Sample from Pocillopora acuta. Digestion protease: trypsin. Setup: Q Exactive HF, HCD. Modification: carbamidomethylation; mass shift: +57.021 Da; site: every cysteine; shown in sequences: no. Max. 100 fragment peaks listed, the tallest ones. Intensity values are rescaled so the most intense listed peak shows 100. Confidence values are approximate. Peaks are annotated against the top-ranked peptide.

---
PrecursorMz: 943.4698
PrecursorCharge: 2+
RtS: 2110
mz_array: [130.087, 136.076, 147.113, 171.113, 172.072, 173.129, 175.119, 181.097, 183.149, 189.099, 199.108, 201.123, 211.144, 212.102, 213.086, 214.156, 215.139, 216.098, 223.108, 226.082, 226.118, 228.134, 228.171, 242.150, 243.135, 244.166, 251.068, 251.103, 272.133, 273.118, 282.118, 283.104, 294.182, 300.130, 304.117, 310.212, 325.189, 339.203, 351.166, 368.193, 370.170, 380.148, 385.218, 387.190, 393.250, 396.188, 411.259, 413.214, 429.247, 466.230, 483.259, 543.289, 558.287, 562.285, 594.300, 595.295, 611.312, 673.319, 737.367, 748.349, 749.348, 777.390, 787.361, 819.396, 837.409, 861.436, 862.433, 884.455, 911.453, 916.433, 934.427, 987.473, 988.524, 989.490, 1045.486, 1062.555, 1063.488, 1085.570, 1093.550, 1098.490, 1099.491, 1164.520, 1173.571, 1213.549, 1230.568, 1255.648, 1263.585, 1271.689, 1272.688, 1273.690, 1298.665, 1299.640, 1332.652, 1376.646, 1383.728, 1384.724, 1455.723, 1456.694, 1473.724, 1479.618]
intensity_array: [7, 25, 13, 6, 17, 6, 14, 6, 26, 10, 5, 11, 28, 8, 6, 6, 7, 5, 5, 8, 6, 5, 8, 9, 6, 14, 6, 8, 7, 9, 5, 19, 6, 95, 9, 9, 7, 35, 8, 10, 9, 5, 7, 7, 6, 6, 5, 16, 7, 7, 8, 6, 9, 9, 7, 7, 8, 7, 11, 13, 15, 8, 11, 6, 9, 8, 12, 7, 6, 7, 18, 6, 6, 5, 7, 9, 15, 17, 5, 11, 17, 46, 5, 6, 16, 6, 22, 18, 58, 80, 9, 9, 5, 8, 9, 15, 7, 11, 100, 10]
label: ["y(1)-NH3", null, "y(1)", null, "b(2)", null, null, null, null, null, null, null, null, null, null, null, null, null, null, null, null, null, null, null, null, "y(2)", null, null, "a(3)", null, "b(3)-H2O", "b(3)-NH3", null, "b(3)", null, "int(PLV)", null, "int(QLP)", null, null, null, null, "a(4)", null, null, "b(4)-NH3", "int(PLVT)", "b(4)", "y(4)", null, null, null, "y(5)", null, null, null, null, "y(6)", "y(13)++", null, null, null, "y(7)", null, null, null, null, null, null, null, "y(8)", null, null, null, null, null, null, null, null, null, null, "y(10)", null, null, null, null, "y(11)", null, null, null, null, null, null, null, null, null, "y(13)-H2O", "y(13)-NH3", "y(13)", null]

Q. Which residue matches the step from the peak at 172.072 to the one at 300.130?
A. With a residue mass of 128.059, glutamine (Q) matches the gap of 128.058.

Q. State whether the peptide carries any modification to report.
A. Negative.

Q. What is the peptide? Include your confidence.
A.
  GNQLPLVTEFNDENAPK (prob. 0.99)

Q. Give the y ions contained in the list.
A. y1, y2, y4, y5, y6, y7, y8, y10, y11 and y13.

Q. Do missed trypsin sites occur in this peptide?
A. None.